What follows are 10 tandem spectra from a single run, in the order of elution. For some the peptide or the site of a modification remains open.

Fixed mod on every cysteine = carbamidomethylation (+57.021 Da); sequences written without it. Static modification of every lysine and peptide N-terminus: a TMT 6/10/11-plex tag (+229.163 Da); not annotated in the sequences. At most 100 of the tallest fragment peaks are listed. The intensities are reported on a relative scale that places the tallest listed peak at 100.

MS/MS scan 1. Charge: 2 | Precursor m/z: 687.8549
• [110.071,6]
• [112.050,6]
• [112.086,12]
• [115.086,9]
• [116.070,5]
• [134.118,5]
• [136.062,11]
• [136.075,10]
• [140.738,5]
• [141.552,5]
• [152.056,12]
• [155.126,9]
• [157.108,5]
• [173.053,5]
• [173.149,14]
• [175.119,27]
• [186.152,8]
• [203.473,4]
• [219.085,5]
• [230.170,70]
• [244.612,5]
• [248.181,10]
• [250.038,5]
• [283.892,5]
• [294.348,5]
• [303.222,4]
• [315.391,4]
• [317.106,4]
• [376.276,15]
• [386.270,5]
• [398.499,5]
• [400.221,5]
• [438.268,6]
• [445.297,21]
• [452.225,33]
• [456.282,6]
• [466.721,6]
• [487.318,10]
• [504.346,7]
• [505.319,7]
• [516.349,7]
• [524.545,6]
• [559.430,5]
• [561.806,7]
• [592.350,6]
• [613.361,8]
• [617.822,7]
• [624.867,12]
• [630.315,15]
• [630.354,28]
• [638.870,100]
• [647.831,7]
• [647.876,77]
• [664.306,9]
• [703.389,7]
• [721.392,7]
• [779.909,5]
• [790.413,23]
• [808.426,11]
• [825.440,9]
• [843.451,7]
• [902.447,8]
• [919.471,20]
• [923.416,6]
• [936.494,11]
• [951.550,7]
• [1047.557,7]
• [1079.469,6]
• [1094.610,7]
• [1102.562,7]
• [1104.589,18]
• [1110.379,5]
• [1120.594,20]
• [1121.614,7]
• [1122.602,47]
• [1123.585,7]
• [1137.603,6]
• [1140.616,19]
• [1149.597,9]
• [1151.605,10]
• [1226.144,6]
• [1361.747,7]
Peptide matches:
1) TRS[+79.9663]ESEK (confidence 55%)
2) T[+79.9663]RSESEK (confidence 40%)
The peaks do not settle the modification site.
Ions assigned, assuming the first: 112.086 imm R-NH3, 230.170 whole tag, 303.222 a1, 376.276 y1, 487.318 b2, 505.319 y2, 592.350 y3, 638.870 precursor-H3PO4++, 703.389 y4-H2O, 721.392 y4, 790.413 y5-H3PO4

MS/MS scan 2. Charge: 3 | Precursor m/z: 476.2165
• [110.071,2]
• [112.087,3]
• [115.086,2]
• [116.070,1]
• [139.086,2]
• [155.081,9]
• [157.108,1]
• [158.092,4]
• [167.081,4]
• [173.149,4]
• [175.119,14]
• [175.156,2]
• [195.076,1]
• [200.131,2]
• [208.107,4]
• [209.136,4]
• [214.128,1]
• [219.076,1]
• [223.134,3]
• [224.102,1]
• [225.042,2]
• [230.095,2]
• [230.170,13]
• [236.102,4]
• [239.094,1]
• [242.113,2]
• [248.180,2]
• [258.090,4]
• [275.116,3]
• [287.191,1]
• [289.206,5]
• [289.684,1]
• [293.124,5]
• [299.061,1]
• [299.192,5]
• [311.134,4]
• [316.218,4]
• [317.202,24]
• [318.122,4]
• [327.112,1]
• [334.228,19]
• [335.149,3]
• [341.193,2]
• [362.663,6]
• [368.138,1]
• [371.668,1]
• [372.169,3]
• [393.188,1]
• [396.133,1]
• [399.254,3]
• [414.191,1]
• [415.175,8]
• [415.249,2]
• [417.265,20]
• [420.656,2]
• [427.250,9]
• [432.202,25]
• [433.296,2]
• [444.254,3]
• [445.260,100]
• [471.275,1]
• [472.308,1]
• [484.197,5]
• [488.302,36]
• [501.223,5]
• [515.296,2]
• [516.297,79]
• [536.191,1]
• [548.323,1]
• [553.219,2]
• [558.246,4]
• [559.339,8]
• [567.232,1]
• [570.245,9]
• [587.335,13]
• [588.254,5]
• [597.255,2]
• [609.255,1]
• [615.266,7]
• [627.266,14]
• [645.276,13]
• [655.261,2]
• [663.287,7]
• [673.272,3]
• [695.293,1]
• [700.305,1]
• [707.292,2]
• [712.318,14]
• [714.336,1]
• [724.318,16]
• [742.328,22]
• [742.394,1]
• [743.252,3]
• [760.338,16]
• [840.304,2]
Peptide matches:
1) SQAAPGSS[+79.9663]PCR (confidence 95%)
Ions assigned: 112.087 imm R-NH3, 155.081 int. PG, 157.108 y1-H2O, 158.092 y1-NH3, 175.119 y1, 224.102 int. PGS-H2O, 230.095 int. PC-CO, 230.170 whole tag, 242.113 int. PGS, 258.090 int. PC, 289.206 a1, 317.202 b1, 318.122 y2-NH3, 335.149 y2, 371.668 y7-H3PO4++, 414.191 y3-H2O, 415.175 y3-NH3, 417.265 a2, 420.656 y7++, 427.250 b2-H2O, 432.202 y3, 445.260 b2, 488.302 a3, 501.223 y4-H3PO4, 516.297 b3, 559.339 a4, 587.335 b4, 588.254 y5-H3PO4, 645.276 y6-H3PO4, 742.328 y7-H3PO4, 743.252 y6, 840.304 y7

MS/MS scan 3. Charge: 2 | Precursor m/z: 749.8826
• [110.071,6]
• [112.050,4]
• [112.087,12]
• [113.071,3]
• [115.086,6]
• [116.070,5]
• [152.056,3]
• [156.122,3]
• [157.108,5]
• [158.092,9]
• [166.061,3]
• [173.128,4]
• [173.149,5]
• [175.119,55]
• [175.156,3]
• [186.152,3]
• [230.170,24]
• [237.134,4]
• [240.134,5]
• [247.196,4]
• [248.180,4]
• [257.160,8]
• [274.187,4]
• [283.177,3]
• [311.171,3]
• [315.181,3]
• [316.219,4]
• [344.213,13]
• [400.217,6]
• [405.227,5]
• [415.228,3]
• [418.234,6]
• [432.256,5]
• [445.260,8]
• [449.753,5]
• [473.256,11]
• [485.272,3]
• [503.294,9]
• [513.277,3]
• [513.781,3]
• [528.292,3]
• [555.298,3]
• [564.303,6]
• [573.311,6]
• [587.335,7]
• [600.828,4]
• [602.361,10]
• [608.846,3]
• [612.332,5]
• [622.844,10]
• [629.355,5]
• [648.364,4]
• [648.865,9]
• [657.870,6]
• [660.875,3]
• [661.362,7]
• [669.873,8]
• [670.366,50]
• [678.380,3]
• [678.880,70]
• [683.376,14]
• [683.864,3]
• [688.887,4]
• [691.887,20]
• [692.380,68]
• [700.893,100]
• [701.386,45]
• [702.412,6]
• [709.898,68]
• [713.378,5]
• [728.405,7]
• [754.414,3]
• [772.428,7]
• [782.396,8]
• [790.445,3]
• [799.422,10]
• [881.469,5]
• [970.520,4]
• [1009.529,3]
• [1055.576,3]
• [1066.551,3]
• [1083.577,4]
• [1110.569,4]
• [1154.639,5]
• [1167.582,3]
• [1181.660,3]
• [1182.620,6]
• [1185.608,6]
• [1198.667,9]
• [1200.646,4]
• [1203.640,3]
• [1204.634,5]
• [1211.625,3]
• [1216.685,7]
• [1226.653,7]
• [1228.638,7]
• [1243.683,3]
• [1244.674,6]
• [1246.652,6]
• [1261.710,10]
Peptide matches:
1) NERTS[+79.9663]VAGTVR (confidence 95%)
Ions assigned: 112.087 imm R-NH3, 157.108 y1-H2O, 158.092 y1-NH3, 175.119 y1, 230.170 whole tag, 257.160 y2-NH3, 274.187 y2, 316.219 a1, 344.213 b1, 400.217 b5-H3PO4++, 415.228 y4-NH3, 432.256 y4, 445.260 a2, 449.753 b6-H3PO4++, 473.256 b2, 485.272 b7-H3PO4++, 503.294 y5, 513.781 b8-H3PO4++, 564.303 b9-H3PO4++, 602.361 y6, 612.332 b3-NH3, 629.355 b3, 700.893 precursor-H3PO4++, 713.378 b4-NH3, 772.428 y8-H3PO4, 799.422 b5-H3PO4

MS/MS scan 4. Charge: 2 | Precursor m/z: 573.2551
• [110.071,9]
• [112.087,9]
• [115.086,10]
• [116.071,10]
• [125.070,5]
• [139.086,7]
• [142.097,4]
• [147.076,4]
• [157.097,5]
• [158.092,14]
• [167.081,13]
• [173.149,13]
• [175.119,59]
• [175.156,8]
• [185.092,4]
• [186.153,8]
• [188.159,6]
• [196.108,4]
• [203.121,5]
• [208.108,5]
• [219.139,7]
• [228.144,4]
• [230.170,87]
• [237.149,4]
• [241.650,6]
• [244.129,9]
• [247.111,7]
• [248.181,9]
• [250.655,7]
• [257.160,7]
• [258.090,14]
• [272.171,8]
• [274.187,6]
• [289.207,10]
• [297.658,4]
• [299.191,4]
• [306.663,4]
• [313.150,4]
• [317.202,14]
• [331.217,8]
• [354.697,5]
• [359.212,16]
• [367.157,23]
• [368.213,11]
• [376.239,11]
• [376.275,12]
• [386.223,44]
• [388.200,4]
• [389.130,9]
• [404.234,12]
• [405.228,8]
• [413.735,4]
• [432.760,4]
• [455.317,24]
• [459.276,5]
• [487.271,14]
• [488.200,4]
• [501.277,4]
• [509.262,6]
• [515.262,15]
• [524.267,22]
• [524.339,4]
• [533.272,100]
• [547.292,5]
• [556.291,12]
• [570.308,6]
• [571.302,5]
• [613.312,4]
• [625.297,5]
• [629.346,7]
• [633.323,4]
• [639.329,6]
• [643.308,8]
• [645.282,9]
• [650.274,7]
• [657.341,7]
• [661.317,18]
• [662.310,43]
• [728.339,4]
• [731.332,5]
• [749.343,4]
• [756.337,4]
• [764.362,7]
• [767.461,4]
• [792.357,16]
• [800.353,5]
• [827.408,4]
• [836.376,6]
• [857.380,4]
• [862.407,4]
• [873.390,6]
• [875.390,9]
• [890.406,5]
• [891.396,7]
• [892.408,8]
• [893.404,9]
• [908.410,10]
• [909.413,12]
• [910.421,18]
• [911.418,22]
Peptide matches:
1) SS[+79.9663]PCMVR (confidence 95%)
Ions assigned: 112.087 imm R-NH3, 158.092 y1-NH3, 175.119 y1, 230.170 whole tag, 257.160 y2-NH3, 274.187 y2, 289.207 a1, 317.202 b1, 386.223 b2-H3PO4, 388.200 y3-NH3, 389.130 int. PCM, 405.228 y3, 488.200 int. PCMV, 524.267 precursor-H3PO4++, 643.308 b4-H3PO4, 645.282 y5-NH3, 662.310 y5, 731.332 y6-H3PO4

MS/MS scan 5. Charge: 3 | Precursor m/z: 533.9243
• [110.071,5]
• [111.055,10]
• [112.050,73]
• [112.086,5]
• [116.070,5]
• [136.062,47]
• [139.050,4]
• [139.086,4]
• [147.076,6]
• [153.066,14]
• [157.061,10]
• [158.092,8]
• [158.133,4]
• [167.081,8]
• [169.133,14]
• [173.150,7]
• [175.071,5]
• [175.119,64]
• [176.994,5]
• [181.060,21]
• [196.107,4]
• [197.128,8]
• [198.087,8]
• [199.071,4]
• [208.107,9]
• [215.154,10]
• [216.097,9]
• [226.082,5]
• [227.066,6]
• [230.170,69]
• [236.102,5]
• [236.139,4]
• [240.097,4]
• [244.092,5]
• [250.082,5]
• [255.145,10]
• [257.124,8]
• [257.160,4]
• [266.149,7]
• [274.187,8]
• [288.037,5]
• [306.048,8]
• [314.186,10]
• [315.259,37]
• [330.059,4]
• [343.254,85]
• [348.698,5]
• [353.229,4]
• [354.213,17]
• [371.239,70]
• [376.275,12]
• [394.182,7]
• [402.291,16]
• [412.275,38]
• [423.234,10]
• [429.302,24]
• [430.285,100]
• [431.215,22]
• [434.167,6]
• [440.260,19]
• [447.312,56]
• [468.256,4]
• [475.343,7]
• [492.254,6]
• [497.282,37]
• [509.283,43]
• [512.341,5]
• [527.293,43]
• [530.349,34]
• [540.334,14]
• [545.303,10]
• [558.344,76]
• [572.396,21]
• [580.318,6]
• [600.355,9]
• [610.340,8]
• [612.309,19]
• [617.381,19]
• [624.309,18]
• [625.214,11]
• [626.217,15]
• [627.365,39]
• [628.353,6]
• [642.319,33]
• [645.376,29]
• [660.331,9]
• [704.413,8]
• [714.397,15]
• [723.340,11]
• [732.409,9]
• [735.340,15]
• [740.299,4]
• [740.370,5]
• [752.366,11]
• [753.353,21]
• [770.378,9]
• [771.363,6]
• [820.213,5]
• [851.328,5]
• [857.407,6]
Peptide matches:
1) LSQSSQDSS[+79.9663]PVR (confidence 95%)
Ions assigned: 112.086 imm R-NH3, 147.076 int. SS-CO, 157.061 int. SS-H2O, 158.092 y1-NH3, 169.133 int. PV-CO, 175.071 int. SS, 175.119 y1, 197.128 int. PV, 198.087 int. SQ-H2O, 216.097 int. SQ, 230.170 whole tag, 244.092 int. QD, 257.160 y2-NH3, 274.187 y2, 315.259 a1, 343.254 b1, 353.229 y3-H2O, 354.213 y3-NH3, 371.239 y3, 402.291 a2, 412.275 b2-H2O, 430.285 b2, 440.260 y4-H3PO4, 527.293 y5-H3PO4, 530.349 a3, 540.334 b3-H2O, 558.344 b3, 617.381 a4, 627.365 b4-H2O, 628.353 b4-NH3, 642.319 y6-H3PO4, 645.376 b4, 704.413 a5, 714.397 b5-H2O, 732.409 b5, 740.299 y6, 770.378 y7-H3PO4, 851.328 y7-NH3, 857.407 y8-H3PO4

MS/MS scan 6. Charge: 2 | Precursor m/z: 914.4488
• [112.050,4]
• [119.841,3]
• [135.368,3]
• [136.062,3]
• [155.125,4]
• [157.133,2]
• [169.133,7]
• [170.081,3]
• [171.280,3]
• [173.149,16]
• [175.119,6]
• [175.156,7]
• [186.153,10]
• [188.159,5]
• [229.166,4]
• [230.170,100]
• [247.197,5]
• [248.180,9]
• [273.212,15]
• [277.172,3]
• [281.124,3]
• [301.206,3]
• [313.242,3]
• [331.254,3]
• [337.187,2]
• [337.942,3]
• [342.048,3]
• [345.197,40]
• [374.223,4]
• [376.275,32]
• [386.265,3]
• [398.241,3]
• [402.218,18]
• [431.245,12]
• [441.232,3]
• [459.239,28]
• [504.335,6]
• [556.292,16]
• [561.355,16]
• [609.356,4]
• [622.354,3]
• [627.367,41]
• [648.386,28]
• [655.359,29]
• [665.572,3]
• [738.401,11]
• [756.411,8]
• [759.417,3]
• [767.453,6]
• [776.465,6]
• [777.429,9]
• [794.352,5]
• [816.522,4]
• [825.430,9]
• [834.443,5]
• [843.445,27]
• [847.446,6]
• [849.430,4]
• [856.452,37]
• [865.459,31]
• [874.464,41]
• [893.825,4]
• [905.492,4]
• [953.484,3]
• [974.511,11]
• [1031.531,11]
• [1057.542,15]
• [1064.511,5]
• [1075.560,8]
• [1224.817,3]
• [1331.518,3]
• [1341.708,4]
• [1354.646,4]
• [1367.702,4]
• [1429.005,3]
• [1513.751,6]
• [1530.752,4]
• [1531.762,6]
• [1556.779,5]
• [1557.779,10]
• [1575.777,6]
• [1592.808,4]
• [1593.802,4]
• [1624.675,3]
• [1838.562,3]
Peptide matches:
1) DGGPVTS[+79.9663]QESGQK (confidence 98%)
Ions assigned: 230.170 whole tag, 345.197 b1, 374.223 a2, 376.275 y1, 402.218 b2, 431.245 a3, 441.232 b3-H2O, 459.239 b3, 504.335 y2, 556.292 b4, 561.355 y3, 627.367 a5, 648.386 y4, 655.359 b5, 738.401 b6-H2O, 756.411 b6, 759.417 y5-H2O, 777.429 y5, 825.430 b7-H3PO4, 865.459 precursor-H3PO4++, 905.492 y6, 953.484 b8-H3PO4, 974.511 y7-H3PO4, 1075.560 y8-H3PO4, 1354.646 b12-H3PO4

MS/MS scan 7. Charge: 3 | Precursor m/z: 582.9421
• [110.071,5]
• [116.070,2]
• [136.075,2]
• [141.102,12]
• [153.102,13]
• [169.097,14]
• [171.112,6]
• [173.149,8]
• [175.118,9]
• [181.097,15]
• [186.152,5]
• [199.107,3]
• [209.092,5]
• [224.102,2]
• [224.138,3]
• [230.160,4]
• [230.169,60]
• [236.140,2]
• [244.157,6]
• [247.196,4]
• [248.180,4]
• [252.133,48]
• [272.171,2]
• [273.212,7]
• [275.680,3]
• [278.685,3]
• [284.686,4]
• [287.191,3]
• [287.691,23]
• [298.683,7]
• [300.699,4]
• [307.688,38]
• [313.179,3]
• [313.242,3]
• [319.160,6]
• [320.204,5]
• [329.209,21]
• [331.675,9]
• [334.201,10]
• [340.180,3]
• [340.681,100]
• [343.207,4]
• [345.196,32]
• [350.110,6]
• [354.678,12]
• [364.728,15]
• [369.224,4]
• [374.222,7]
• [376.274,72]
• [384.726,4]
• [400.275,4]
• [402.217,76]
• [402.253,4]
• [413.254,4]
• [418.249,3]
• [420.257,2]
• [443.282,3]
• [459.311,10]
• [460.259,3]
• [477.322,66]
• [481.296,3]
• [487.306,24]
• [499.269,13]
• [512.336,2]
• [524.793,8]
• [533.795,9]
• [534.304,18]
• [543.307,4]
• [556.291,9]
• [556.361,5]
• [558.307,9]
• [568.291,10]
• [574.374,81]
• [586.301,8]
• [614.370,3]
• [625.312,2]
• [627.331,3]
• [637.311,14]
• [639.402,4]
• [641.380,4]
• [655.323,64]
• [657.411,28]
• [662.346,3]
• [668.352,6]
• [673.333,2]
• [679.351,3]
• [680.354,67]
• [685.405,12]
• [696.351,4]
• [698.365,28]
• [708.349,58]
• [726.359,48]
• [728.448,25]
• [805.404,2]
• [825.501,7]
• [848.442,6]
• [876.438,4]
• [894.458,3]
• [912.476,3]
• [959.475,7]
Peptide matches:
1) DGPSS[+79.9663]APAT[+79.9663]PTK (confidence 95%)
Ions assigned: 141.102 int. AP-CO, 169.097 int. AP, 171.112 int. PT-CO, 181.097 int. PT-H2O, 199.107 int. PT, 230.160 y2-H2O++, 230.169 whole tag, 278.685 y3-H2O++, 287.691 y3++, 329.209 y4-H3PO4++, 345.196 b1, 350.110 int. PAT[+79.9663], 364.728 y5-H3PO4++, 374.222 a2, 376.274 y1, 402.217 b2, 413.254 y6-H3PO4++, 459.311 y2-H2O, 477.322 y2, 499.269 b3, 556.361 y3-H2O, 558.307 a4, 568.291 b4-H2O, 574.374 y3, 586.301 b4, 655.323 b5-H3PO4, 657.411 y4-H3PO4, 726.359 b6-H3PO4, 728.448 y5-H3PO4, 825.501 y6-H3PO4

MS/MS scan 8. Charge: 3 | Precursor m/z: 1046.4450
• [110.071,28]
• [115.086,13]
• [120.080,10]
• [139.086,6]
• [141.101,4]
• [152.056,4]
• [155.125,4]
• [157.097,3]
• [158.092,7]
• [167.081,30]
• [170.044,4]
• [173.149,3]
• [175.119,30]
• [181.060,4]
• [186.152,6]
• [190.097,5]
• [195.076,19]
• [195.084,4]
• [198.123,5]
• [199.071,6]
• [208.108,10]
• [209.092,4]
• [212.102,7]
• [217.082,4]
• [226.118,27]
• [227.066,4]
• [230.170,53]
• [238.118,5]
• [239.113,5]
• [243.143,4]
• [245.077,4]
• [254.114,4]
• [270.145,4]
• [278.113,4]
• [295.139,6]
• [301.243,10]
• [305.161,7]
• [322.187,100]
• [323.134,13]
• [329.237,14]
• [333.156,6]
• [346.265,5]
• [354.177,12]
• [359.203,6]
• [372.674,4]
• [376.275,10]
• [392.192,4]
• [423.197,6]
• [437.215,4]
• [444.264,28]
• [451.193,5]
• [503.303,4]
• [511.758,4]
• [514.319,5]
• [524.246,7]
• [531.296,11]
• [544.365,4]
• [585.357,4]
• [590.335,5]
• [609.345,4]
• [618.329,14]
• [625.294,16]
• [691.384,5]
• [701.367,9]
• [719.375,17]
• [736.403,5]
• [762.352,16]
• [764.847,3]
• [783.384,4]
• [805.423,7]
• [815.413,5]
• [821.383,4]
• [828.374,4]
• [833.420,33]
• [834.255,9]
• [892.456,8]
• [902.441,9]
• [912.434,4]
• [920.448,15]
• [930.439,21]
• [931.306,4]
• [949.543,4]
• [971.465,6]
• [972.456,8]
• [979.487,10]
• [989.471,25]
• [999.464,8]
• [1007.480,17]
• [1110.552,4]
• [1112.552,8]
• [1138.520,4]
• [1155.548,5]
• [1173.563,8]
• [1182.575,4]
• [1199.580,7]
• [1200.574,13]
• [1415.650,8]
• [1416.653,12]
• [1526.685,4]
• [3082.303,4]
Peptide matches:
1) VDSSTNSSPS[+79.9663]PQQSESLS[+79.9663]PAHTSDFR (confidence 95%)
Ions assigned: 110.071 imm H, 120.080 imm F, 158.092 y1-NH3, 175.119 y1, 198.123 int. PQ-CO, 199.071 int. SE-H2O, 217.082 int. SE, 226.118 int. PQ, 230.170 whole tag, 239.113 int. HT, 254.114 y4-NH3++, 301.243 a1, 305.161 y2-NH3, 322.187 y2, 329.237 b1, 354.177 int. PQQ, 372.674 y6-H2O++, 437.215 y3, 444.264 b2, 503.303 a3, 524.246 y4, 531.296 b3, 590.335 a4, 618.329 b4, 625.294 y5, 691.384 a5, 701.367 b5-H2O, 719.375 b5, 762.352 y6, 805.423 a6, 815.413 b6-H2O, 833.420 b6, 892.456 a7, 902.441 b7-H2O, 912.434 y8-H2O, 920.448 b7, 930.439 y8, 979.487 a8, 989.471 b8-H2O, 999.464 y9-H3PO4, 1007.480 b8, 1112.552 y10-H3PO4, 1173.563 b10-H3PO4, 1199.580 y11-H3PO4, 1415.650 y13-H3PO4, 1416.653 y13-H3PO4 13C

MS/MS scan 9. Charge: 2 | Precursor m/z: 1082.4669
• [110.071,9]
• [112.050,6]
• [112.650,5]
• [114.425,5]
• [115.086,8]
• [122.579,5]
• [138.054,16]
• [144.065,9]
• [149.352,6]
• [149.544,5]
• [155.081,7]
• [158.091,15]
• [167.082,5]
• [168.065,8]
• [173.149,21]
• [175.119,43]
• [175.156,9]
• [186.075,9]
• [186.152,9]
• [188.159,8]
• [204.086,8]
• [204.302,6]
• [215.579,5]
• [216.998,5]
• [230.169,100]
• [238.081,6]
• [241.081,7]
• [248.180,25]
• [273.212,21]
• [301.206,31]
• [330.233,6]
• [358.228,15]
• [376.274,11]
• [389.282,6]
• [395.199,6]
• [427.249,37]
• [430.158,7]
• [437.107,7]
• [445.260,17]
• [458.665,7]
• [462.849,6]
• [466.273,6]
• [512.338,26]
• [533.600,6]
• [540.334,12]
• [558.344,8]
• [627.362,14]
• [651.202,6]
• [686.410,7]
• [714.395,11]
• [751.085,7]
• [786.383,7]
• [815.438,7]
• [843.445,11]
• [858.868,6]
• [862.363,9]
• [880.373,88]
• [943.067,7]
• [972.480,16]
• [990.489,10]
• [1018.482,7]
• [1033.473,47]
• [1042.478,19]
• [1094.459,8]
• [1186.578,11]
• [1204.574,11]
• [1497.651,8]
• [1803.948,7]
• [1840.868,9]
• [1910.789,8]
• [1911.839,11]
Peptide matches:
1) AGSIS[+79.9663]SEEVDGSQGNMMR (confidence 60%)
2) AGSISS[+79.9663]EEVDGSQGNMMR (confidence 35%)
The peaks do not settle the modification site.
Ions assigned, assuming the first: 158.091 y1-NH3, 175.119 y1, 230.169 whole tag, 273.212 a1, 301.206 b1, 330.233 a2, 358.228 b2, 427.249 b3-H2O, 445.260 b3, 540.334 b4-H2O, 558.344 b4, 627.362 b5-H3PO4, 714.395 b6-H3PO4, 843.445 b7-H3PO4, 862.363 y8-H2O, 880.373 y8, 972.480 b8-H3PO4, 1033.473 precursor-H3PO4++, 1186.578 b10-H3PO4

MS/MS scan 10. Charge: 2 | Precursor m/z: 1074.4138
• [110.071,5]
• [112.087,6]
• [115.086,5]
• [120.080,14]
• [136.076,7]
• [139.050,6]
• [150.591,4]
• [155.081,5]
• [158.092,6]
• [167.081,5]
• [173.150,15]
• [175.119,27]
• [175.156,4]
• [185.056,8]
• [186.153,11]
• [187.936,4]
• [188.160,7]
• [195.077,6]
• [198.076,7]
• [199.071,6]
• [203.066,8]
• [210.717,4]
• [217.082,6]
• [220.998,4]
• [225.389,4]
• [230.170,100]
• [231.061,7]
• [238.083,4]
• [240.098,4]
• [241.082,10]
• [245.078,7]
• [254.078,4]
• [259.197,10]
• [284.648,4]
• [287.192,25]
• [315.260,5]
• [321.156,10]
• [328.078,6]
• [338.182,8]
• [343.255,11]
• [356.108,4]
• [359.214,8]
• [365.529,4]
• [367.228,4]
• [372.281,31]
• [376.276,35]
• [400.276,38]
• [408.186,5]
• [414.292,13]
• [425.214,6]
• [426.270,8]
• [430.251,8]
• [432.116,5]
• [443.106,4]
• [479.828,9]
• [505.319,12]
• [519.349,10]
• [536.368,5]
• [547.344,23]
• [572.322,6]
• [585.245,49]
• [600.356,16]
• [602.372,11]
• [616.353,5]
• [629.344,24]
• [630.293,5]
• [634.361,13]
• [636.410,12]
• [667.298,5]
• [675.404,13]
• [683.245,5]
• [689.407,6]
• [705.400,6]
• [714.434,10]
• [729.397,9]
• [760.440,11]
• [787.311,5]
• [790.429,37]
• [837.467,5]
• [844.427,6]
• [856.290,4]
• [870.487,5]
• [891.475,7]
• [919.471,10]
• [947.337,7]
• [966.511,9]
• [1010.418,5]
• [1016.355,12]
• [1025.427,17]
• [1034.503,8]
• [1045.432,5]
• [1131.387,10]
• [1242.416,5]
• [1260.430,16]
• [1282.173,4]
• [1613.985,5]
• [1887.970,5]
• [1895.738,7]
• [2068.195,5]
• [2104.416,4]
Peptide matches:
1) GLFQDEDS[+79.9663]CSDCSYR (confidence 99%)
Ions assigned: 112.087 imm R-NH3, 120.080 imm F, 136.076 imm Y, 158.092 y1-NH3, 175.119 y1, 230.170 whole tag, 259.197 a1, 287.192 b1, 321.156 y2-NH3, 338.182 y2, 372.281 a2, 400.276 b2, 408.186 y3-NH3, 425.214 y3, 519.349 a3, 547.344 b3, 585.245 y4, 675.404 b4, 683.245 y5-NH3, 787.311 y6, 790.429 b5, 891.475 a6, 919.471 b6, 947.337 y7, 1016.355 y8-H3PO4, 1025.427 precursor-H3PO4++, 1034.503 b7, 1131.387 y9-H3PO4, 1260.430 y10-H3PO4

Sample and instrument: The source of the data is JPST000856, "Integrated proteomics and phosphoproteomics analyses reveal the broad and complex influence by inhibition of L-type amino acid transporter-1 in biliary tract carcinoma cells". Sample: Homo sapiens. Peptides were generated by digestion with trypsin. The instrument was Q Exactive.